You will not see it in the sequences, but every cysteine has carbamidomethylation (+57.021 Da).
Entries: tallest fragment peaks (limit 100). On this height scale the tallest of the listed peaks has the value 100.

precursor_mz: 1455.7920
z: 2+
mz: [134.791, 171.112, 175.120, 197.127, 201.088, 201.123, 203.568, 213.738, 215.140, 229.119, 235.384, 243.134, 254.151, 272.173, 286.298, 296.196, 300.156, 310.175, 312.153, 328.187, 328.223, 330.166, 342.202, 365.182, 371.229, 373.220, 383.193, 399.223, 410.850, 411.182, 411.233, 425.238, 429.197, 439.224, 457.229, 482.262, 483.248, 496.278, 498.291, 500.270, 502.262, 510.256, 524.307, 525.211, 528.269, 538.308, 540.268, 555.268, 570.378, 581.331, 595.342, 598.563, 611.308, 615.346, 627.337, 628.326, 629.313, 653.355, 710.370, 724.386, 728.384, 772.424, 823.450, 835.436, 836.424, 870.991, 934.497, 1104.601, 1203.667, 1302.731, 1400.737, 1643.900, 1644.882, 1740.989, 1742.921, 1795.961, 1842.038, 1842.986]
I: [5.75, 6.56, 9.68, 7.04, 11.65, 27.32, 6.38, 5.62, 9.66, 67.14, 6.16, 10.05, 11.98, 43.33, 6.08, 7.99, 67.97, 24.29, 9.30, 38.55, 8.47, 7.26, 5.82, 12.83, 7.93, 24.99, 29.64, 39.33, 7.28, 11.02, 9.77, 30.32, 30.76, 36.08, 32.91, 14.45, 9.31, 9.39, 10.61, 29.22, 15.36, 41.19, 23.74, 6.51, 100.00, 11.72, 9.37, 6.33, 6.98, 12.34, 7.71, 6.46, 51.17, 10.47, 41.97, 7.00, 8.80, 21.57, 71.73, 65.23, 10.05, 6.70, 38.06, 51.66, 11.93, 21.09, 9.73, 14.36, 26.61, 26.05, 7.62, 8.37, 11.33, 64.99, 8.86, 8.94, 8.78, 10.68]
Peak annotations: 175.12 -> y(1), 272.17 -> y(2), 373.22 -> y(3), 502.26 -> y(4), 615.35 -> y(5), 835.44 -> y(7), 934.50 -> y(8), 1104.60 -> y(10), 1203.67 -> y(11), 1302.73 -> y(12), 1643.90 -> y(15), 1740.99 -> y(16), 870.99 -> y(16)++, 1842.04 -> y(17), 229.12 -> b(2), 328.19 -> b(3), 457.23 -> b(4), 528.27 -> b(5), 627.34 -> b(6), 728.38 -> b(7), 310.18 -> b(3)-H2O, 439.22 -> b(4)-H2O, 510.26 -> b(5)-H2O, 710.37 -> b(7)-H2O, 823.45 -> b(8)-H2O, 201.12 -> a(2), 500.27 -> a(5), 171.11 -> AV internal, 197.13 -> TI-H2O internal, 201.09 -> EA internal, 215.14 -> TI internal, 243.13 -> IE internal, 300.16 -> VEA internal, 328.22 -> TII internal, 330.17 -> IDT internal, 342.20 -> IID internal, 399.22 -> VVEA internal, 538.31 -> PPMIV internal
Call: EVVEAVTIIDTPPMIVVGLVGYIETPR - almost certain, 99%
Mods: none | Elemental formula: C133H220N30O40S | Monoisotopic mass: 2909.5824 Da | Explained intensity: 67% | Order not fixed by the main ion series: E1-V2, I8-D10, P13-I15, G18-L19, G21-Y22

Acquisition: The sample analysed here came from Neurospora crassa. The sample: strain: FGSC 2489; genotype: wild type; medium: Vogel's salts, pre-grown on 2% sucrose; treatment: cellobiose; dose: 0.5%; time: 2 minute. Digestion of the proteins employed trypsin. These spectra were measured on Q Exactive.